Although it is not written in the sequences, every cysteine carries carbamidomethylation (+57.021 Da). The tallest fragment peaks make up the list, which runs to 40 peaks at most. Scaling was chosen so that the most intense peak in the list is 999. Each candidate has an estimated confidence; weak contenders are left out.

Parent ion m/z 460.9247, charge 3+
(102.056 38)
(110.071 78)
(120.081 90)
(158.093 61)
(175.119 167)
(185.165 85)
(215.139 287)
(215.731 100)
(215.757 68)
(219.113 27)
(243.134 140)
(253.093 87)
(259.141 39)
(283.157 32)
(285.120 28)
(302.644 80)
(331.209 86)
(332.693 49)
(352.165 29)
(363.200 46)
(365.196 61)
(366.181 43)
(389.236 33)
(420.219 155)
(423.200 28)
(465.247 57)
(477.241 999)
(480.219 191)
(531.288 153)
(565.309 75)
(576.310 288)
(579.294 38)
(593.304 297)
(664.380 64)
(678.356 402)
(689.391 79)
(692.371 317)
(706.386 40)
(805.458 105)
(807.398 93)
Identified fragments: 477.241 y5+, 692.371 b7+, 593.304 b6+, 576.310 y6+, 480.219 b5+, 175.119 y1+, 420.219 y4+, 805.458 b8+, 253.093 internal HD, 689.391 y7+, 110.071 H immonium, 565.309 a6+, 664.380 a7+, 365.196 b4+, 158.093 y1-NH3+, 465.247 internal VHDI, 363.200 y3+, 259.141 y2-NH3+, 423.200 internal AVHD
Proposed sequence: GAVHDIVLVGGSTR
Match probability: 0.99
Close rivals: none in contention
Chemical formula: C59H101N19O19
Calculated monoisotopic mass: 1379.7521 Da
Precursor error: +0.1 ppm
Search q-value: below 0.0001
Species: Echinococcus multilocularis
Order not shown by the fragments: G1-H4, S12-T13
Probable second peptide in the scan: LEFAEGVR, 2+, precursor 460.75. Ions: 243.134 b2+, 331.209 y3+, 531.288 y5+, 678.356 y6+, 807.398 y7+

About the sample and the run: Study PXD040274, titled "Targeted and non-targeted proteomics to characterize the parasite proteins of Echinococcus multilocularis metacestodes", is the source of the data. Source organism: Echinococcus multilocularis. Vesicle tissue lysed in 8 M urea, reduced, alkylated, short SDS-PAGE, lane cut into five slices, in-gel trypsin digestion; nanoLC C18 40-min gradient on Q Exactive, data-dependent top-10 label-free acquisition. Experimental condition: material: metacestode vesicle tissue; method: nanoLC C18, Q Exactive, data-dependent label-free. The digesting enzyme was trypsin. Fragmentation mode: HCD.